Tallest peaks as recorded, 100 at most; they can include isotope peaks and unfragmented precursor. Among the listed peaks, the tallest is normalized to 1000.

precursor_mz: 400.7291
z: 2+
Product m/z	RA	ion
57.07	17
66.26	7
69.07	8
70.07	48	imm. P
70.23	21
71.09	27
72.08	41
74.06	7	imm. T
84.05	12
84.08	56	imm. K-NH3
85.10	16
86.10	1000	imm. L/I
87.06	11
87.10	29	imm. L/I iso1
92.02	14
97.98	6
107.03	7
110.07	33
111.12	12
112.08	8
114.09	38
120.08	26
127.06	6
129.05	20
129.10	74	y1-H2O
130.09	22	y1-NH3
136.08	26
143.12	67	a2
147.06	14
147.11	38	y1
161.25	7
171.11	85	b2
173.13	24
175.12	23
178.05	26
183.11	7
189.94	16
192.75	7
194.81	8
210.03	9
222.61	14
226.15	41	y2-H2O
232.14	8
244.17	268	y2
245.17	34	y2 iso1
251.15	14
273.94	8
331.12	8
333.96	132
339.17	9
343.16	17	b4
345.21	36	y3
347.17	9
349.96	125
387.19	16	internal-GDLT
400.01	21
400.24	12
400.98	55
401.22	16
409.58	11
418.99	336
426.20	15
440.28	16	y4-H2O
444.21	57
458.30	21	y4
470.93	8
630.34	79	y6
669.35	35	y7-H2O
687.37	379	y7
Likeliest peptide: LGGDLTPK
Confidence in the match: high
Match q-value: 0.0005
Source protein: Energy-dependent translational throttle protein EttA (ettA, A0A1M5SNN9)
Position in protein: 547-554
Protein's organism: Flavobacterium johnsoniae
Observed mass: 799.444 Da

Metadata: The sample is from Flavobacterium johnsoniae. Sample details: strain: CJ1827 (streptomycin-resistant derivative of ATCC 17061); material: cell lysate; medium: Casitone Yeast Extract (CYE); extract: anti-GFP co-immunoprecipitation after DSSO cross-linking. Proteins were digested with trypsin. MS used: Q Exactive Plus. Fragment m/z values are singly charged equivalents where a charge could be assigned, and as recorded otherwise.